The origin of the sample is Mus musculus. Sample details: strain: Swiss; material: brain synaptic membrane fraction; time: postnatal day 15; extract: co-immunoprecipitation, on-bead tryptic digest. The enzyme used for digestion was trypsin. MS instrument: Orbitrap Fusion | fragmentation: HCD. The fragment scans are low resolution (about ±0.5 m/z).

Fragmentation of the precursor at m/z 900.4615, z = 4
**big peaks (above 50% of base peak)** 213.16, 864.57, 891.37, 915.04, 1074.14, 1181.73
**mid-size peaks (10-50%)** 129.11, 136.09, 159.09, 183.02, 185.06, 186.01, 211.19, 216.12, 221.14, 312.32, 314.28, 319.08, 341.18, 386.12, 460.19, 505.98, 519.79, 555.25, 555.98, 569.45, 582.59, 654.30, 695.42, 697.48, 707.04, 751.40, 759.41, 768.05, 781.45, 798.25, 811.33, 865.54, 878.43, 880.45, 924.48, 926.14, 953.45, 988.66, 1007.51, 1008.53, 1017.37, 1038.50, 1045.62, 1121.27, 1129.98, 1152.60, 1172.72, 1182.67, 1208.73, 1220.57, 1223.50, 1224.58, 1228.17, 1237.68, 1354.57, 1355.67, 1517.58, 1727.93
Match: VLVKEGANINAQSQNGFTPLYMAAQENHIDVVK
Reliability: 99%
Theoretical neutral mass: 3597.8250 Da
Mass error: -2.2 ppm
Share of listed intensity explained: 56%
Protein: Ankyrin-2 (Ank2, Q8C8R3)
Residues: 115-147
Species: Mus musculus
Precursor neutral mass: 3597.817 Da
Residues whose order the peaks leave open: V1-L2, G6-A7, A11-Q12, S13-Q14, P19-L20, A24-Q25, E26-I29, D30-K33
Peak identities: 864.57 [y15 2+], 915.04 [y16 2+], 1074.14 [y19 2+], 1181.73 [y21 2+], 213.16 [b2], 185.06 [a2], 312.32 [b3], 924.48 [b9], 1237.68 [b12], 1017.37 [y18 2+], 811.33 [b8], 1354.57 [y12], 129.11 [y1-H2O], 1152.60 [y10], 1038.50 [b10], 988.66 [y17 2+], 1223.50 [y11], 555.25 [b11 2+ or y5-H2O], 1172.72 [y21-H2O 2+], 953.45 [y8], 136.09 [imm. Y], 759.41 [y13 2+ or y20 3+], 1727.93 [y15], 1224.58 [y11 M+1], 221.14 [b4 2+], 460.19 [y4], 697.48 [b7], 1355.67 [y12 M+1], 1517.58 [y13], 1220.57 [b12-NH3], 519.79 [b10 2+], 569.45 [b5]